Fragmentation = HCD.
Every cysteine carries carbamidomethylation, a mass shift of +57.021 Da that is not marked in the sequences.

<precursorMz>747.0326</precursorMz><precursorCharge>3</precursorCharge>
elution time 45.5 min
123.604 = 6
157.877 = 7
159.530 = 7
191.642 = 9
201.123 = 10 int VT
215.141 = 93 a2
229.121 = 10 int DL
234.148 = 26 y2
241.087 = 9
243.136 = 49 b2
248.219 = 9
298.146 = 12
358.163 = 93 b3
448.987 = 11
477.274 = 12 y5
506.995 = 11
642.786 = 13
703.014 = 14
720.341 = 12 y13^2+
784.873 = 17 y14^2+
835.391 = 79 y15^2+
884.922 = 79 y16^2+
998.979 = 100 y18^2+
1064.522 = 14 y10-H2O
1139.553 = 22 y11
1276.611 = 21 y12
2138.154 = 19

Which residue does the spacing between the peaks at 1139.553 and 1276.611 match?
Gap: 137.058 | Match: histidine (H) | Residue mass: 137.059

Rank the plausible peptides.
LEDLVTEYHGNFSAWSGVSK (prob. 0.99)

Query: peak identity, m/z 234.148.
The ion at m/z 234.148 is y2, corresponding to the last 2 residues (SK), charge 1+.

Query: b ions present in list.
b2 and b3.